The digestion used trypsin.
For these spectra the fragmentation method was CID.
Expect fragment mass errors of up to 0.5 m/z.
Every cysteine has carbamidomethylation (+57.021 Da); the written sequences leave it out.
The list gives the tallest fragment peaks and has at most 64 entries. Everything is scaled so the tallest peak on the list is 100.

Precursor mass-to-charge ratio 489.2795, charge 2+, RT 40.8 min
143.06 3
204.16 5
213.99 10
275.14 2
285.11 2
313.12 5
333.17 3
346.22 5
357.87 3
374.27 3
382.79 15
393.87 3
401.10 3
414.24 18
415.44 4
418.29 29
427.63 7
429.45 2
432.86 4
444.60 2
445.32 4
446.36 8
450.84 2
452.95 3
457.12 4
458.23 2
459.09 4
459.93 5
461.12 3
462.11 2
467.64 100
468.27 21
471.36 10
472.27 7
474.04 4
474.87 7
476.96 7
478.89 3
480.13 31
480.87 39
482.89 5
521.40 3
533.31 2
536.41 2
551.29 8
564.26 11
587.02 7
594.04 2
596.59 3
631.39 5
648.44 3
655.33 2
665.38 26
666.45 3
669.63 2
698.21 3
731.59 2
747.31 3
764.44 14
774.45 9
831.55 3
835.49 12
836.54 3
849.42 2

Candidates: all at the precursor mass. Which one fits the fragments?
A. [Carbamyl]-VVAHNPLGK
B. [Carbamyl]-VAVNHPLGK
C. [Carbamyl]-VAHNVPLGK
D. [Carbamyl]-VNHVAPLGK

Chosen: B ([Carbamyl]-VAVNHPLGK).

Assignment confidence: 85%
Ion assignments: 143.06 is b1 | 204.16 is y2 | 213.99 is b2 | 285.11 is a3 | 313.12 is b3 | 382.79 is y7²⁺ | 414.24 is y4 | 415.44 is y4 isotope | 418.29 is y8²⁺ | 480.13 is p-H2O²⁺ | 533.31 is y5-H2O | 551.29 is y5 | 564.26 is b5 | 648.44 is y6-NH3 | 665.38 is y6 | 666.45 is y6 isotope | 764.44 is y7 | 774.45 is b7 | 831.55 is b8 | 835.49 is y8 | 836.54 is y8 isotope